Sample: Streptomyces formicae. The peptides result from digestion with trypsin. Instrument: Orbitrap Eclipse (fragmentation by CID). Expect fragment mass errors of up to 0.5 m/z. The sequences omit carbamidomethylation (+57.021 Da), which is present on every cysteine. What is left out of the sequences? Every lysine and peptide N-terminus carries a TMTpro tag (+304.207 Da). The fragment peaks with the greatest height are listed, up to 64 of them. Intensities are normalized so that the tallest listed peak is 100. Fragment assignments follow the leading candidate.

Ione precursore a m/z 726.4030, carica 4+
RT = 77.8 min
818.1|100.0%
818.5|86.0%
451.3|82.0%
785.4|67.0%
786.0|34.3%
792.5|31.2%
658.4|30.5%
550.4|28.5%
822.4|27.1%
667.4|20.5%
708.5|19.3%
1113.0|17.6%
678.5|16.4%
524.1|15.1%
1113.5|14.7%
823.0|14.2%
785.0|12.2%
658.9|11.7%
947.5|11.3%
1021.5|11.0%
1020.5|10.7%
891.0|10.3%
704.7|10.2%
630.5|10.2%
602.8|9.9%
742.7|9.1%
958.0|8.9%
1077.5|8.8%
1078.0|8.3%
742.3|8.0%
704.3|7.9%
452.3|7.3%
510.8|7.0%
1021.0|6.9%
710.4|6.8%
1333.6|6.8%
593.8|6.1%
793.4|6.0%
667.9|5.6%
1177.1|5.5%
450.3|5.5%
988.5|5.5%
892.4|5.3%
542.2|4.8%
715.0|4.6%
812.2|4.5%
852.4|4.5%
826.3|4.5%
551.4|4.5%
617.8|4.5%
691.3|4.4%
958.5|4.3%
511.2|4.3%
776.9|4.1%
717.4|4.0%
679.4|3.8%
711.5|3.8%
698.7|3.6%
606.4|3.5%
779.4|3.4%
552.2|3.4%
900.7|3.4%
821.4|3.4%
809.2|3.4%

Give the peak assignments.
451.3 y1 | 550.4 y2 | 678.5 y3 | 630.5 y9++ | 708.5 y10++ | 785.4 y12++ | 524.1 y12+++ | 900.7 y14++ | 958.0 y15++ | 704.7 y17+++ | 606.4 b3 | 792.5 b4 | 988.5 b6 | 602.8 b8++ | 1333.6 b9 | 667.4 b9++ | 822.4 b12++ | 1021.5 b16++ | 1077.5 b17++ | 1113.0 b18++ | 1177.1 b19++ | 452.3 y1 isotope | 551.4 y2 isotope | 679.4 y3 isotope | 793.4 b4 isotope

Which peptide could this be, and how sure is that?
TISWPVDTEPGRPGDQLAQVK (near certain, 99%)

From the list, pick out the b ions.
b3, b4, b6, b8, b9, b12, b16, b17, b18 and b19.

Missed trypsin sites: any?
Count: 0.

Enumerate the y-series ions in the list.
y1, y2, y3, y9, y10, y12, y14, y15 and y17.

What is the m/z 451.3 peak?
The peak at m/z 451.3 is y1: the last residue (K), charge 1+.